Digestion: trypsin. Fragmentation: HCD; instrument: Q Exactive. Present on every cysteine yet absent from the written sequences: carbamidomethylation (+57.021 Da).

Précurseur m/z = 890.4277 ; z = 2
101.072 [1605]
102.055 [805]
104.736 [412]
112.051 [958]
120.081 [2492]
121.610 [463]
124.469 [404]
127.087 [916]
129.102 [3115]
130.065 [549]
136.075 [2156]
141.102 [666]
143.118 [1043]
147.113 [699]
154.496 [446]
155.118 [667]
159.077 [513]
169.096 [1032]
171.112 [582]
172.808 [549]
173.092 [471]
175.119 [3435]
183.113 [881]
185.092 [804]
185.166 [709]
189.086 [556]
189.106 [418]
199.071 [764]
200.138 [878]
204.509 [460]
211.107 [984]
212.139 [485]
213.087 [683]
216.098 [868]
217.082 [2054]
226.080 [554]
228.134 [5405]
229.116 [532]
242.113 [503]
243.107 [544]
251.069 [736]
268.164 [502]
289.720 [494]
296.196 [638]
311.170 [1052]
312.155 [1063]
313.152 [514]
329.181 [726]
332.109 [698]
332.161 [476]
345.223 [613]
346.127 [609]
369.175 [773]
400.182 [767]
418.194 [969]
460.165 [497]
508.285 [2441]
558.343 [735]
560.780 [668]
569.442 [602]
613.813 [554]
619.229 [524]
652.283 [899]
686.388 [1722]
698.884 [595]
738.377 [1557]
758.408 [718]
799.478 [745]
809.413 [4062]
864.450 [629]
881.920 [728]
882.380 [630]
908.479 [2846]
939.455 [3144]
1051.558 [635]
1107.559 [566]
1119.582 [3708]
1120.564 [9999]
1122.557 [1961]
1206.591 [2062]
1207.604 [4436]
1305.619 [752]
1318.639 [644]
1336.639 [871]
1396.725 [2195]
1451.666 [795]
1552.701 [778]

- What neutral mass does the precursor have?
  The value is 1778.841 Da, the product of (m/z − 1.00728) and 2.

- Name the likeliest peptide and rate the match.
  {"LNTDESPN[Deamidated]VATEYGIR": "98%"}

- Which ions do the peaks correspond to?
  175.119 [y1], 345.223 [y3], 508.285 [y4], 738.377 [y6], 809.413 [y7], 908.479 [y8], 1120.564 [y10], 560.780 [y10^2], 1207.604 [y11], 1336.639 [y12], 1451.666 [y13], 1552.701 [y14], 228.134 [b2], 329.181 [b3], 1318.639 [y12-H2O], 211.107 [b2-NH3], 311.170 [b3-H2O], 312.155 [b3-NH3], 200.138 [a2], 881.920 [precursor-NH3^2], 143.118 [int(VA-CO)], 171.112 [int(VA)], 173.092 [int(AT)], 185.092 [int(SP)], 189.086 [int(TD-CO)], 199.071 [int(TD-H2O)], 213.087 [int(PN[Deamidated])], 216.098 [int(NT)], 217.082 [int(TD)], 332.109 [int(DES)], 346.127 [int(TDE)], 460.165 [int(NTDE)], 102.055 [imm(E)], 136.075 [imm(Y)]

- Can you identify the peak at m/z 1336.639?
  m/z 1336.639 is labelled y12, which refers to the last 12 residues (ESPNVATEYGIR), charge 1+.